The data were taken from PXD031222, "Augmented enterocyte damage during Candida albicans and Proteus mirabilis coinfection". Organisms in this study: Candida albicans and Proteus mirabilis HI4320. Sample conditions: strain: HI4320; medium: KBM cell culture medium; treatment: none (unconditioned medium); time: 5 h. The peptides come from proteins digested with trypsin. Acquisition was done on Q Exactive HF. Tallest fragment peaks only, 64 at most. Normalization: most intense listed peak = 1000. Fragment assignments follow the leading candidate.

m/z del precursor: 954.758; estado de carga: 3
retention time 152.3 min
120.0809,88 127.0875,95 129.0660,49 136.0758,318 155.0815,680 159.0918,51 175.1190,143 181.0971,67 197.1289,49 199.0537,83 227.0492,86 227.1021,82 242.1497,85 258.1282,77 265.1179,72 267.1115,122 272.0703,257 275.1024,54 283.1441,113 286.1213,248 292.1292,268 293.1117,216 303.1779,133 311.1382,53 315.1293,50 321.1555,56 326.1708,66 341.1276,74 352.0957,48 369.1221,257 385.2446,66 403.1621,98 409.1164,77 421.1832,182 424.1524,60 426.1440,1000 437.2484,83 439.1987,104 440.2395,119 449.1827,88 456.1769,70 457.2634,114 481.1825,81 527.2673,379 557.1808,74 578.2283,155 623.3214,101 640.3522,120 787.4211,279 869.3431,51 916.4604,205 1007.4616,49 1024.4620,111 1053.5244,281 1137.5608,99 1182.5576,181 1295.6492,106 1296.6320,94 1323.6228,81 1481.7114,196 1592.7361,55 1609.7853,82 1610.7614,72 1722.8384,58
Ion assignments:
175.1190  y_1
303.1779  y_3
440.2395  y_4
527.2673  y_5
640.3522  y_6
787.4211  y_7
916.4604  y_8
1053.5244  y_9
1182.5576  y_10
1295.6492  y_11
1481.7114  y_13
1609.7853  y_14
1722.8384  y_15
272.0703  b_2
369.1221  b_3
426.1440  b_4
557.1808  b_5
623.3214  y_6-NH3
1592.7361  y_14-NH3
352.0957  b_3-NH3
409.1164  b_4-NH3
341.1276  a_3
127.0875  PG-CO internal
129.0660  GA internal
155.0815  PG internal
242.1497  QL internal
265.1179  YE-CO internal
275.1024  YE-H2O internal
286.1213  PGM internal
292.1292  YQ internal
293.1117  YE internal
315.1293  QGE internal
424.1524  MYE internal
449.1827  PGMY internal
456.1769  YEY internal
578.2283  PGMYE internal
120.0809  imm F
136.0758  imm Y
Peptide candidates:
- C[+57.0215]Q[-17.0265]PGMYEYQLQGEIEHEFISHGAR (75%)
- anything else (25%)